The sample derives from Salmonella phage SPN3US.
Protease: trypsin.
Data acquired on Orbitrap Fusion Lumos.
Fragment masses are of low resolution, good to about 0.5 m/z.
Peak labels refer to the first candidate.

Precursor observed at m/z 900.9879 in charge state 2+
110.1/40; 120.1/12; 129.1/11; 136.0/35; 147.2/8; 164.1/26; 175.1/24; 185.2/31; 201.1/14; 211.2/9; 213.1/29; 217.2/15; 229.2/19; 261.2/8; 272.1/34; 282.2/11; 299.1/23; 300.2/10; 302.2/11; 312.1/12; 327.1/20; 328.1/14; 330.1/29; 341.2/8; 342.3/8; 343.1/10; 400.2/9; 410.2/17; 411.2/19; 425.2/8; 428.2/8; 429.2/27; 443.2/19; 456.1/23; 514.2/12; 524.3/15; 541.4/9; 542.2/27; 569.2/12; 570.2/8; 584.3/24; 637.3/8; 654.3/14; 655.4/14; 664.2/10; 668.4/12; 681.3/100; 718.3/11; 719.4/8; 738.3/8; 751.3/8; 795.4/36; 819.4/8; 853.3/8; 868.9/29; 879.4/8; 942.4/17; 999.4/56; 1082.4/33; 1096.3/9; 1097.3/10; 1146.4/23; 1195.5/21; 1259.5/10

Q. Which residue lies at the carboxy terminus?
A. Arginine, symbol R.

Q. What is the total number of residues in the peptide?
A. It contains 16 residues.

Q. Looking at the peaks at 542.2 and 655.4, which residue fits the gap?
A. The two peaks differ by 113.2; this matches leucine or isoleucine (L/I), residue mass 113.1.

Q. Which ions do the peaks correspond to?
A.
175.1 → y1+ +R
400.2 → y3+ +KP
584.3 → y5+ +PS
681.3 → y6+ +P
795.4 → y7+ +N
942.4 → y8+ +F
999.4 → y9+ +G
1146.4 → y10+ +M(+15.99)
1259.5 → y11+ +L
751.3 → y13++ +EL
213.1 → b2+ +VL
300.2 → b3+ +S
429.2 → b4+ +E
542.2 → b5+ +L
655.4 → b6+ +L
411.2 → b4-H2O+
524.3 → b5-H2O+
637.3 → b6-H2O+
185.2 → a2+
514.2 → a5+
272.1 → y2+ or a3+
120.1 → F immonium

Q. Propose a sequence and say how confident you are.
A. VLSELLM(+15.99)GFNPPSKPR - 99%

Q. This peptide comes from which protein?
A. Uncharacterized protein (SPN3US_0226, G5DEW9), residues 89 to 104.

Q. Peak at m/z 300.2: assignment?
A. m/z 300.2 = b3+; the first 3 residues (VLS), charge 1+.

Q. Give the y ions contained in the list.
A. y1, y3, y5, y6, y7, y8, y9, y10, y11 and y13.

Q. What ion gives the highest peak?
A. m/z 681.3 represents y6+, namely the last 6 residues (PPSKPR), charge 1+.